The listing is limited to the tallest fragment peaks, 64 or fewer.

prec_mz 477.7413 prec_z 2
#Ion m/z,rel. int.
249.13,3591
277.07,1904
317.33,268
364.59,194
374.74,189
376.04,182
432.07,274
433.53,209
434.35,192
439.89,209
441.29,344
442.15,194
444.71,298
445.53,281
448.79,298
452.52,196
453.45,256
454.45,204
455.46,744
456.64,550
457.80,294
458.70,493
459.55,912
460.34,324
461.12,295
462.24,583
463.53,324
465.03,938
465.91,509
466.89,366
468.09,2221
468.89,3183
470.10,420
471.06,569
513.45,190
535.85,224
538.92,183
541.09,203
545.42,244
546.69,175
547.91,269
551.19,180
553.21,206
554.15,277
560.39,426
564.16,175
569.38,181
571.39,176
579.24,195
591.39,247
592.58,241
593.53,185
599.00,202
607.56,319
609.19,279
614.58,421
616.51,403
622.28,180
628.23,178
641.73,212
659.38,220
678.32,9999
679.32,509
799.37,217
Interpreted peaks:
y5	591.39
y6	678.32
b2	277.07
a2	249.13
p-H2O²⁺	468.89
Candidate sequences:
#1 YISDLSEK - 75%
Measured neutral mass: 953.468 Da

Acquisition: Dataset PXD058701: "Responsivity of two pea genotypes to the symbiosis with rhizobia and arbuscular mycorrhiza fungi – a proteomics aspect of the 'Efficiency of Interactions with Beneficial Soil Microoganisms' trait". The biological source of the sample is Lathyrus oleraceus. The sample: strain: k-8274 (cv. Vendevil, highly responsive); material: root; treatment: Rhizobium leguminosarum bv. viciae RCAM 1026 + arbuscular mycorrhizal fungi; time: 4 weeks growth; medium: non-sterile soil. The protein sample was treated with trypsin for digestion. Tandem mass spectra were obtained on LTQ Orbitrap by means of CID fragmentation. Fragment m/z values are accurate only to about 0.5.